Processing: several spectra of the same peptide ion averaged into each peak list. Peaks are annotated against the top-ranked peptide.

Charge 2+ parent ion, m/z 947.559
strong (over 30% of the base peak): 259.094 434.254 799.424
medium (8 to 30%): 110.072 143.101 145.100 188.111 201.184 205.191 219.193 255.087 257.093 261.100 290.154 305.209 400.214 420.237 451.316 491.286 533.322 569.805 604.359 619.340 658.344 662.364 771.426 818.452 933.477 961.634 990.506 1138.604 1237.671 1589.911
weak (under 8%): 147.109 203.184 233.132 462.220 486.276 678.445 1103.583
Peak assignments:
mz,ion
451.316,y1
678.445,y4
961.634,y7
434.254,b1
533.322,b2
604.359,b3
818.452,b5
933.477,b6
990.506,b7
1103.583,b8
305.209,cleaved tag
Candidates: {"[iTRAQ8plex]-EVAVDDGILGGLK[iTRAQ8plex]": "99%"}
Modified residues: an iTRAQ 8-plex tag on the N-terminus and an iTRAQ 8-plex tag on K13; Intensity explained: 23%; Bond coverage: 9 of 12

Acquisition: Species: Escherichia coli. Which fragmentation method? HCD.